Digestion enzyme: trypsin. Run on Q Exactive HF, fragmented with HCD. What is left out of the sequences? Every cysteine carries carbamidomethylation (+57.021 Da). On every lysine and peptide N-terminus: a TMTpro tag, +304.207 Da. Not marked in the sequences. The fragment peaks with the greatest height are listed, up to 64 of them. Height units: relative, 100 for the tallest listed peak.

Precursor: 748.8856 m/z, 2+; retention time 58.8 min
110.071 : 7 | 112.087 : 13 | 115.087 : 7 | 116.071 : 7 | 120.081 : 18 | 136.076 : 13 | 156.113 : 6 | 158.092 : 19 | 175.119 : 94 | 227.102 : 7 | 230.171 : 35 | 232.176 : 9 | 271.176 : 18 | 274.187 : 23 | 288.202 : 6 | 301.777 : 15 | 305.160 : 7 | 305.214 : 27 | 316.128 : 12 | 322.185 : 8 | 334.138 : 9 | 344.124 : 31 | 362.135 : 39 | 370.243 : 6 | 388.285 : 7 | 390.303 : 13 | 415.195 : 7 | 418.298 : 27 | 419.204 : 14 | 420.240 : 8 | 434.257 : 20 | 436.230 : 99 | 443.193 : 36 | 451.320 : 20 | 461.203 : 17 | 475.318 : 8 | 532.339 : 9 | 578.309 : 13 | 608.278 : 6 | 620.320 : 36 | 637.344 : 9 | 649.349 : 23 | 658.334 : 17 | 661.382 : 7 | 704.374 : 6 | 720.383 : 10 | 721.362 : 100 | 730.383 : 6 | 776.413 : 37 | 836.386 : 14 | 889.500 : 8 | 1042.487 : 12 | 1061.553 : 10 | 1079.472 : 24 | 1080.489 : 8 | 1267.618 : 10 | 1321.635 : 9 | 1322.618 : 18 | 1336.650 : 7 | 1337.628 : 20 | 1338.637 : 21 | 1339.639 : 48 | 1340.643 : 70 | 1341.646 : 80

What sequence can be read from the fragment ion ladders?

The neutral mass is 1495.757 Da for the 2+ precursor at m/z 748.8856.

Start at 19.018 (water plus a proton) and follow the y series from the C-terminus:
y1 175.119: +156.101 = R
y2 322.185: +147.066 = F
y3 436.230: +114.045 = N
y5 608.278: +172.048 = tentatively D + G, order unknown
y6 721.362: +113.084 = L/I
y7 836.386: +115.024 = D
y ion 1079.472: +243.086 = tentatively D + Q, or E + N, or G + W, order unknown
Between the last y ion and the whole peptide (MH+): 417.29 = L/I with the terminal +304.21

b ions: N-terminus first, starting mass one proton (1.007):
b1 418.298: +417.291 = L/I with the terminal +304.21
b2 475.318: +57.020 = G
b3 532.339: +57.021 = G
b4 661.382: +129.043 = E
b5 776.413: +115.031 = D
b6 889.500: +113.087 = L/I
b8 1061.553: +172.053 = tentatively D + G, order unknown
Spacing between the final b ion and MH+ minus water: 417.20 = an unresolved gap

So far the sequence reads LGGEDL<172.053>NFR, with masses in place of the unread parts. Mass does not tell L from I, so L stands for either.

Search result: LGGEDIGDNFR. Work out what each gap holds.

- GD: calculated 172.048, observed 172.053
Calculated mass 1495.759 Da; observed 1495.757 Da.

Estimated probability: 0.99
Peak annotations: y(1) at 175.119 | y(2) at 322.185 | y(3) at 436.230 | y(5) at 608.278 | y(6) at 721.362 | y(7) at 836.386 | y(10) at 1079.472 | b(1) at 418.298 | b(2) at 475.318 | b(3) at 532.339 | b(4) at 661.382 | b(5) at 776.413 | b(6) at 889.500 | b(8) at 1061.553 | y(1)-NH3 at 158.092 | y(2)-NH3 at 305.160 | y(3)-NH3 at 419.204 | a(1) at 390.303 | immonium R-NH3 at 112.087 | immonium F at 120.081 | tag ion at 305.214